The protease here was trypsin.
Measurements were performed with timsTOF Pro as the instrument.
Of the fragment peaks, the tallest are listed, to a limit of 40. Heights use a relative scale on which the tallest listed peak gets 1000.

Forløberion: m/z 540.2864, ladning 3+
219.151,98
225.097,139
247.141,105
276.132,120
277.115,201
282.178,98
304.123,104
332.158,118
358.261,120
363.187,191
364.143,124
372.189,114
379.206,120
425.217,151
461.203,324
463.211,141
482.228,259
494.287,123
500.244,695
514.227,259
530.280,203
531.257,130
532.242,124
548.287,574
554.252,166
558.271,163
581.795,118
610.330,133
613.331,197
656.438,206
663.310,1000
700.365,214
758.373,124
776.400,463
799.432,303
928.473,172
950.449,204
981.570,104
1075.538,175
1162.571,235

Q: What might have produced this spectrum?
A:
  FVLPSFEVSIHSEK (confidence 99%)

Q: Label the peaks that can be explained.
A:
- 219.151: a2
- 247.141: b2
- 332.158: internal PSF
- 363.187: y3
- 425.217: internal SIHS
- 461.203: internal PSFE
- 482.228: y4-18
- 500.244: y4
- 581.795: y10^2+
- 613.331: y5
- 700.365: y6
- 799.432: y7
- 928.473: y8
- 1075.538: y9
- 1162.571: y10